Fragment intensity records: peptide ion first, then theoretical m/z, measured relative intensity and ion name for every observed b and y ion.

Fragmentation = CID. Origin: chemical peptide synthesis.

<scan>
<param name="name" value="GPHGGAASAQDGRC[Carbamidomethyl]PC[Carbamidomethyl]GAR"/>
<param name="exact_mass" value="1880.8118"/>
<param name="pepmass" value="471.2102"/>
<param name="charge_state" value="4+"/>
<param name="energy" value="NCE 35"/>
<m_z>524.724 588.753 353.667 417.696 392.838 416.517 706.327 635.290 548.258 445.528 467.211 560.261 624.272 667.788 280.634 318.148 661.786 303.178 438.700 720.292 350.152 388.183 274.632 477.220 546.228 527.221 360.649 406.183 349.162 292.140 175.085 175.119 581.771 511.893 292.802 834.385 246.156 703.307 569.907 608.937 155.081 311.810 152.092 492.886 576.586 232.108 949.412 239.114 475.210 864.376 795.847 767.336</m_z>
<rel>100 83 31 25 25 17 12 11 10 8 6 5 4 3 3 3 3 3 2 2 2 2 2 1 1 1 1 1 1 1 1 1 1 1 1 1 1 1 1 1 1 1 1 1 1 1 1 1 1 1 1 1</rel>
<ann>"y9++" "y10++" "b9++" "b10++" "y10+++" "y11+++" "b9" "b8" "b7" "y12+++" "y8++" "y5" "y11++" "y12++" "y5++" "b8++" "b14++" "y3" "y7++" "y6" "y9+++" "b13+++" "b7++" "b6" "b17+++" "b16+++" "y6++" "b5" "b4" "b3" "b4++" "y1" "b13++" "y15+++" "y7+++" "b10" "y2" "y13++" "b18+++" "y18+++" "b2" "y8+++" "y3++" "y14+++" "y17+++" "y4++" "b11" "b6++" "b11++" "y17++" "y16++" "y15++"</ann>
</scan>

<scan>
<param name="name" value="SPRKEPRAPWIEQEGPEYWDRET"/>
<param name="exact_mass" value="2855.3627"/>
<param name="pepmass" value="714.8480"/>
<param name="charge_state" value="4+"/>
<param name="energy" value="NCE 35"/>
<m_z>913.109 881.455 852.944 587.973 663.338 568.965 870.095 706.315 779.719 548.241 994.503 576.751 520.236 788.423 869.379 724.394 525.951 818.061 1095.474 1076.035 659.873 1152.496 435.193 641.273 620.323 483.265 598.331 405.209 603.331 695.383 998.421 851.485 353.661 919.405 426.246 769.823 1281.538 753.687 1019.574 796.701 717.692 826.365 1003.450 249.108 705.302 721.336 440.251 510.291 469.288 402.556 967.931 341.193 1409.597 922.522 1081.500 1130.027 203.108 1205.654 1258.596 1447.781 1226.588 200.115</m_z>
<rel>100 79 58 47 46 40 35 34 28 27 26 25 20 20 18 17 14 11 10 9 7 7 7 7 6 6 5 5 4 3 3 3 3 3 2 2 2 2 2 2 1 1 1 1 1 1 1 1 1 1 1 1 1 1 1 1 1 1 1 1 1 1</rel>
<ann>"b22+++" "b15++" "b14++" "b15+++" "b17+++" "b14+++" "b21+++" "y5" "b19+++" "y8++" "b17++" "y9++" "y4" "b13++" "y6" "b12++" "b13+++" "b20+++" "y8" "b18++" "b11++" "y9" "y6++" "y10++" "b16+++" "b12+++" "b5" "y3" "b10++" "b6" "y7" "b7" "y5++" "y14++" "b7++" "y12++" "y10" "y18+++" "b9" "y19+++" "b18+++" "y13++" "y16++" "y2" "y11++" "y17+++" "b11+++" "b9++" "b4" "b10+++" "y15++" "b3" "y11" "b8" "y17++" "y18++" "y3++" "b10" "y20++" "b12" "b20++" "b5+++"</ann>
</scan>

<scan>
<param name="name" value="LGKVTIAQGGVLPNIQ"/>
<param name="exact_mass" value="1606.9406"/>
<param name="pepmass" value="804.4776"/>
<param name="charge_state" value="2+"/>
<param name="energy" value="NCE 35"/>
<m_z>1137.699 471.256 1024.615 584.340 731.443 996.547 612.408 683.409 683.445 925.510 925.547 674.901 1109.631 1348.795 1461.879 740.430 260.160 1210.679 398.276 811.504 868.525 499.324 797.452 1309.747 299.208 1234.752 719.425 747.936 374.203 569.353 1437.842 463.277 1494.864</m_z>
<rel>100 76 37 37 29 26 25 13 13 12 12 8 6 6 5 5 5 4 4 4 4 3 2 2 2 2 2 1 1 1 1 1 1</rel>
<ann>"b12" "y4" "b11" "y5" "b15++" "y10" "b6" "y6" "b7" "y9" "b10" "b14++" "y11" "b14" "b15" "y7" "y2" "y12" "b4" "b8" "b9" "b5" "y8" "y13" "b3" "b13" "y14++" "y15++" "y3" "b12++" "y14" "b10++" "y15"</ann>
</scan>

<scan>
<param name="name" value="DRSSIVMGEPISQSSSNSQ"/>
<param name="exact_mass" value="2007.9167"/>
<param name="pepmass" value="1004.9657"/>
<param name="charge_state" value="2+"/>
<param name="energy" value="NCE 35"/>
<m_z>975.456 1034.475 1185.593 789.392 824.338 931.931 658.352 947.452 1351.579 1220.539 1400.684 559.283 1450.648 609.247 888.415 1272.625 846.414 737.306 1163.517 1487.716 1574.748 522.215 446.199 1661.780 937.422 1737.796 831.394 435.183 1072.509 359.167 593.300 1563.732 1775.823 700.846 744.362 348.151 488.232 1650.764 536.758 1862.855</m_z>
<rel>100 70 42 37 35 34 33 28 23 23 16 15 14 10 10 8 8 5 5 5 4 4 3 2 2 2 2 2 2 1 1 1 1 1 1 1 1 1 1 1</rel>
<ann>"b9" "y10" "b11" "b7" "y8" "b18++" "b6" "y18++" "y13" "y12" "b13" "b5" "y14" "y6" "b17++" "b12" "b8" "y7" "y11" "b14" "b15" "y5" "b4" "b16" "y9" "y17" "b16++" "y4" "b10" "b3" "b11++" "y15" "b17" "b13++" "b14++" "y3" "b9++" "y16" "b10++" "b18"</ann>
</scan>

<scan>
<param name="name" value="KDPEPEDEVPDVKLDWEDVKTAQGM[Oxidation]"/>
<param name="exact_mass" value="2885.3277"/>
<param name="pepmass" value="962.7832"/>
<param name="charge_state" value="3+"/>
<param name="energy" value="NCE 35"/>
<m_z>818.406 1322.110 1209.062 853.910 1039.458 1251.538 924.446 1068.984 750.381 1180.530 796.396 1118.518 865.408 1182.566 651.313 1295.557 1268.608 811.347 1350.606 1038.501 470.225 1011.471 994.451 940.389 1408.641 523.218 1361.148 768.872 875.919 675.807 973.980 422.170 1160.536 351.133 696.320 1635.805 1478.701 1536.736 1847.884 1096.015 1273.584 626.272 739.854 341.182 1136.511 1706.812 520.233 284.142 567.277 326.160 497.729 590.769 704.824 1591.785 433.208 406.177 1946.953 648.282 1750.832</m_z>
<rel>100 85 83 64 58 57 54 51 46 43 36 32 30 30 27 24 23 22 21 20 20 20 17 14 13 10 9 7 6 5 5 5 5 4 4 3 3 3 3 3 2 2 2 2 2 1 1 1 1 1 1 1 1 1 1 1 1 1 1</rel>
<ann>"y14++" "y23++" "y21++" "b15++" "b9" "b11" "y16++" "b18++" "y7" "y10" "b14++" "b19++" "y8" "b20++" "y6" "y11" "b22++" "b7" "b12" "y18++" "b4" "b17++" "y9" "b8" "y12" "y5" "b24++" "y13++" "y15++" "b12++" "y17++" "y4" "y20++" "y3" "b6" "y14" "b13" "y13" "y16" "y19++" "y22++" "b11++" "b13++" "b3" "b10" "b15" "b9++" "b5++" "b5" "y6++" "y9++" "y10++" "y12++" "b14" "y8++" "b7++" "y17" "y11++" "y15"</ann>
</scan>

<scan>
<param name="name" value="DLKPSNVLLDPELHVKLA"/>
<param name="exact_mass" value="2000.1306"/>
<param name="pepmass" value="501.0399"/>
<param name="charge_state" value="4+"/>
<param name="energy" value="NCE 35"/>
<m_z>567.830 624.372 434.250 754.409 377.708 655.341 416.583 591.680 453.774 511.287 487.621 638.035 378.889 454.266 449.606 490.792 229.118 548.306 357.213 673.906 867.493 430.302 341.194 629.375 328.174 331.234 203.139 227.487 774.443 557.642 541.298 661.354 524.619 284.184 516.631 600.340 405.248 906.541 680.445 786.425 302.852 730.927 270.501 271.153 809.488 1021.568 166.121 179.110 1134.652 1095.604 956.549</m_z>
<rel>100 98 37 33 28 27 26 25 15 14 14 13 9 9 8 7 7 5 4 4 3 3 3 3 2 2 2 2 1 1 1 1 1 1 1 1 1 1 1 1 1 1 1 1 1 1 1 1 1 1 1</rel>
<ann>"y10++" "y11++" "b8++" "b7" "b7++" "b6" "y11+++" "y16+++" "y8++" "y9++" "y13+++" "b17+++" "y10+++" "b4" "y12+++" "b9++" "b2" "b10++" "b3" "y12++" "b8" "y4" "y9+++" "y17+++" "b6++" "y3" "y2" "y6+++" "y14++" "b15+++" "b5" "b12++" "b14+++" "y5++" "y14+++" "b16+++" "y7++" "y8" "y6" "b14++" "y8+++" "y13++" "y7+++" "b5++" "y7" "y9" "y3++" "b3++" "y10" "b10" "b17++"</ann>
</scan>

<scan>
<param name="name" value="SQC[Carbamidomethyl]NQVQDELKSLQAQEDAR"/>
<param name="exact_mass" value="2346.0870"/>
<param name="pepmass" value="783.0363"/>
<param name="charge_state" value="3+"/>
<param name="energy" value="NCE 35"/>
<m_z>1066.505 817.380 865.439 751.876 986.490 689.321 618.230 618.284 717.298 815.905 929.442 929.469 573.299 1202.511 1017.496 930.464 490.171 490.226 709.322 829.894 629.841 694.362 376.129 246.156 1051.476 409.194 1086.995 509.252 1145.591 993.963 845.357 361.183 345.164 1089.427 1130.535 1258.675 1530.722 1330.606 1387.718 1417.638</m_z>
<rel>100 48 46 46 39 32 24 24 16 14 13 13 12 11 11 11 10 10 10 10 10 9 7 6 6 5 5 4 4 4 3 3 3 3 2 1 1 1 1 1</rel>
<ann>"y18++" "y7" "y15++" "y13++" "y17++" "y6" "b5" "y5" "b6" "y14++" "b16++" "y16++" "y10++" "b10" "y9" "y8" "b4" "y4" "b12++" "b14++" "y11++" "y12++" "b3" "y2" "b18++" "y7++" "b19++" "y9++" "y10" "b17++" "b7" "y3" "y6++" "b9" "y19++" "y11" "b13" "b11" "y12" "b12"</ann>
</scan>

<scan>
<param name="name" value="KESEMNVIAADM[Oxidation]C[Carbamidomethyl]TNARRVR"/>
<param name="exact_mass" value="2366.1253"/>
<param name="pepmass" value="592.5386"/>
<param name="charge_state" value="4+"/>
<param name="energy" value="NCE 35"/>
<m_z>718.846 719.303 775.388 683.327 747.017 818.371 704.003 647.809 479.566 517.261 824.922 455.887 409.689 550.284 731.678 698.656 748.315 501.750 931.455 631.978 516.778 537.268 771.470 605.260 474.219 436.762 432.208 466.231 586.390 360.155 657.427 668.300 1002.492 175.119 430.288 257.828 258.145 386.238 881.944 798.839 872.517 329.217 345.177 947.464 303.134 1055.501 274.187 891.379 646.622 1188.557 594.782 215.648 969.429 1073.530 196.135 237.613 173.092 588.298 1047.480 219.814 1032.548 1335.592 1365.647</m_z>
<rel>100 100 33 32 32 24 17 14 14 13 10 8 7 6 6 4 4 4 4 4 4 3 3 3 3 3 3 3 2 2 2 2 2 2 1 1 1 1 1 1 1 1 1 1 1 1 1 1 1 1 1 1 1 1 1 1 1 1 1 1 1 1 1</rel>
<ann>"y12++" "b6" "y13++" "y11++" "y19+++" "b7" "y18+++" "y10++" "y12+++" "y13+++" "y14++" "y11+++" "b7++" "y14+++" "b19+++" "b18+++" "b13++" "b9++" "b8" "y16+++" "y8++" "b10++" "y6" "b5" "b4" "y7++" "y10+++" "b8++" "y4" "b6++" "y5" "b12++" "b9" "y1" "y3" "y6+++" "b2" "y6++" "y15++" "b14++" "y7" "y5++" "b3" "y16++" "b5++" "y18++" "y2" "b16++" "b17+++" "b11" "b11++" "y3++" "b17++" "b10" "y4+++" "b4++" "b3++" "y15+++" "b18++" "y5+++" "y8" "b12" "y11"</ann>
</scan>

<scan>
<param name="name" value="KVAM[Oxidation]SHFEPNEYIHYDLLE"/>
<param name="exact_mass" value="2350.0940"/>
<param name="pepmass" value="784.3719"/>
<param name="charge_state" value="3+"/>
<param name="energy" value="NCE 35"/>
<m_z>1102.528 1045.986 989.444 946.445 654.809 473.726 1112.007 703.335 850.398 1062.473 670.334 1405.663 652.319 261.145 1194.568 643.795 579.274 1065.525 931.930 902.462 817.403 409.205 522.253 374.229 841.391 953.436 395.193 789.378 1308.611 533.266 533.275 489.255 909.920 1043.498 1286.583 446.243 1157.541 1562.731 1534.706 299.208 228.171 267.141 1449.647 1681.774 1818.833 223.625</m_z>
<rel>100 95 24 19 18 14 13 12 10 8 7 7 6 6 5 5 5 4 4 3 3 3 3 2 2 2 2 2 1 1 1 1 1 1 1 1 1 1 1 1 1 1 1 1 1 1</rel>
<ann>"b18++" "b17++" "b16++" "b8" "y10++" "b8++" "y18++" "y11++" "b14++" "y17++" "b6" "y11" "y5" "y2" "y9" "b11++" "b10++" "y8" "b15++" "y7" "b7" "b7++" "b9++" "y3" "y13++" "y15++" "y6++" "y6" "y10" "y8++" "b5" "y4" "y14++" "b9" "b11" "b4" "b10" "b13" "y12" "b3" "b2" "b5++" "b12" "y13" "y14" "b4++"</ann>
</scan>

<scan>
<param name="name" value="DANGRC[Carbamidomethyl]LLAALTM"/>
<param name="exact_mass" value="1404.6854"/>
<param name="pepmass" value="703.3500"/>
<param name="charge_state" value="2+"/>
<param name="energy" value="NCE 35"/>
<m_z>628.824 1042.510 521.759 578.301 1155.594 971.473 900.436 251.106 364.190 506.264 435.227 787.352 486.240 610.318 514.237 892.463 1256.642 732.432 1105.586 358.136 1048.564 450.721 553.296 301.114 394.179 1219.629</m_z>
<rel>100 30 29 28 27 23 17 11 7 7 5 4 3 2 1 1 1 1 1 1 1 1 1 1 1 1</rel>
<ann>"b12++" "b10" "b10++" "b11++" "b11" "b9" "b8" "y2" "y3" "y5" "y4" "b7" "b9++" "y11++" "b5" "y8" "b12" "y7" "y10" "b4" "y9" "b8++" "y10++" "b3" "b7++" "y11"</ann>
</scan>